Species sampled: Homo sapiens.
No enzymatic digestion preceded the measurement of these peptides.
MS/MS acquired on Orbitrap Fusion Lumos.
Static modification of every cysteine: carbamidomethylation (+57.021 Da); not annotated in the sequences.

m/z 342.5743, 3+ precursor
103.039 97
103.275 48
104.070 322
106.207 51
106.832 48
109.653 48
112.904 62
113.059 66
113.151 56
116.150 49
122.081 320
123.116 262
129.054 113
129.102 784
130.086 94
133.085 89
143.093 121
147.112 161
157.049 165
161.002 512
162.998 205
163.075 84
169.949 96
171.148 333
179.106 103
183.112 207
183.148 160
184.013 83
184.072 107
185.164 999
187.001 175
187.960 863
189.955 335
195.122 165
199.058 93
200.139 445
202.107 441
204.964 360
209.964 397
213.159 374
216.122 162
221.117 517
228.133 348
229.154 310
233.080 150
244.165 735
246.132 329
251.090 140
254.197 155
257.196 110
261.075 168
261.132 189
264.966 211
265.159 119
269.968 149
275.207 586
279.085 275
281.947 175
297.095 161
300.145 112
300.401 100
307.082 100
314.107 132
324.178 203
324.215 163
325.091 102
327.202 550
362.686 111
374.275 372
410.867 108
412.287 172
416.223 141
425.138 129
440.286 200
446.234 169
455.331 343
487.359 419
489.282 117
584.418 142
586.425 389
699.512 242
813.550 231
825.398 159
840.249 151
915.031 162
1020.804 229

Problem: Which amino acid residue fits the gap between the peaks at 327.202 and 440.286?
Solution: The step is 113.084; leucine or isoleucine (L/I) has residue mass 113.084 and matches it.

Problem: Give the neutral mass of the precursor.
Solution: That works out to 1024.701 Da: (m/z − 1.00728) × 3.

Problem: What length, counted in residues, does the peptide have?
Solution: Its length is 9 residues.

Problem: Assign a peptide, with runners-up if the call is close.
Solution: VLNLVIVKK
ID confidence: almost certain

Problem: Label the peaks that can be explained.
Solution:
mz,ion
129.102,y1-H2O
130.086,y1-NH3
147.112,y1
185.164,a2
213.159,b2
257.196,y2-H2O
275.207,y2
327.202,b3
374.275,y3
412.287,a4
440.286,b4
487.359,y4
586.425,y5
699.512,y6
813.550,y7

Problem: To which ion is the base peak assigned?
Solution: For m/z 185.164, the assignment is a2: the first 2 residues (VL), charge 1+, minus CO.

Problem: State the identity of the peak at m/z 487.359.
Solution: The annotation at m/z 487.359 is y4, which stands for the last 4 residues (IVKK), charge 1+.

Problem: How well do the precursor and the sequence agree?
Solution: The theoretical m/z is 342.5742, which gives an error of +0.2 ppm.

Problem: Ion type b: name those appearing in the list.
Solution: b2, b3 and b4.